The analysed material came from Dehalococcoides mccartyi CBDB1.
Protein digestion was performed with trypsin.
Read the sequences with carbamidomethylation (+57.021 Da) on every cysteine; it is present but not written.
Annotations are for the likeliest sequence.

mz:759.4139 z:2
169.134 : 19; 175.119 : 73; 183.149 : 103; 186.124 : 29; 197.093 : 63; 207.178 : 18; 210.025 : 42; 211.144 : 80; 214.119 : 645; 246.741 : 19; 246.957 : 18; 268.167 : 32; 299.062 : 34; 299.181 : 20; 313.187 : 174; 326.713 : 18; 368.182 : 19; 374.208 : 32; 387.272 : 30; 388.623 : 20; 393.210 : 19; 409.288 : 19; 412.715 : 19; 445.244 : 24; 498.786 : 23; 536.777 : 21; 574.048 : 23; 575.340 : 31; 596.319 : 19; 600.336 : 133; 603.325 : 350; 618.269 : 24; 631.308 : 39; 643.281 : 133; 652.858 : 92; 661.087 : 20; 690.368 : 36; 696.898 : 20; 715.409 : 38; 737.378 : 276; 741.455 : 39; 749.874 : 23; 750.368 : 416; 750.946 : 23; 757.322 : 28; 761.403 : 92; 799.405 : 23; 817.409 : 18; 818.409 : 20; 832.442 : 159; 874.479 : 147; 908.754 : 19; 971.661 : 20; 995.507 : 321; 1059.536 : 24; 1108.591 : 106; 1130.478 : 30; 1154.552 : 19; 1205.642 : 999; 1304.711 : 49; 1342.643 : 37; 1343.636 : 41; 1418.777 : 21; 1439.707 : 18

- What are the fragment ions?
  575.34,y(5)
690.37,y(6) +D
761.40,y(7) +A
832.44,y(8) +A
995.51,y(9) +Y
1108.59,y(10) +I
1205.64,y(11) +P
603.33,y(11)^2
1304.71,y(12) +V
652.86,y(12)^2
214.12,b(2) +VN
313.19,b(3) +V
197.09,b(2)-NH3
393.21,b(4)-NH3
186.12,a(2)
183.15,int PI-CO
211.14,int PI
374.21,int PIY
445.24,int PIYA
631.31,int PIYAAD

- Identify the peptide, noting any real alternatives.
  {"VNVPIYAADSVLEK": 0.99}

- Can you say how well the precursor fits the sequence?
  The calculated m/z comes out at 759.4141, for an error of -0.3 ppm.

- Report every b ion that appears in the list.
  b2 and b3.

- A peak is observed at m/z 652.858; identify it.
  m/z 652.858 is labelled y(12)^2, which refers to the last 12 residues (VPIYAADSVLEK), charge 2+.